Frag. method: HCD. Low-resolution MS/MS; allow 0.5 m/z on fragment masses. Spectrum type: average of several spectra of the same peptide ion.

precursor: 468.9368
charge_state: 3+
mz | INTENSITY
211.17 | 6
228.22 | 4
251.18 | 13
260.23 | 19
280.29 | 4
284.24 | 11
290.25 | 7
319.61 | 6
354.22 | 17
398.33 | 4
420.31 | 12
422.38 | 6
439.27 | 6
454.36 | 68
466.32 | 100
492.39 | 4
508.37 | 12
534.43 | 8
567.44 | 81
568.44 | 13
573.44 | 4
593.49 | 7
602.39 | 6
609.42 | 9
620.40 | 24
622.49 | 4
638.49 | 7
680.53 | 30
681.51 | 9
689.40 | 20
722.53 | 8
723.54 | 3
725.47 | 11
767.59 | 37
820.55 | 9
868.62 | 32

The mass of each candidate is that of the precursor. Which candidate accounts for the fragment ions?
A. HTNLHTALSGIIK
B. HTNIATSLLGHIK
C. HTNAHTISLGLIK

Option: B; peptide: HTNIATSLLGHIK. Matched fragment ions of the b and y series: 3 for A, 12 for B and 3 for C.

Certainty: confident, 99%
Fragment matches: 211.17: a2, 260.23: y2, 319.61: b6++, 354.22: b7-H2O++, 454.36: y4, 466.32: b4, 567.44: y5, 568.44: y5 M+1, 573.44: b11++, 620.40: b6-H2O, 638.49: b6, 680.53: y6, 681.51: y6 M+1, 725.47: b7, 767.59: y7, 820.55: b8-H2O, 868.62: y8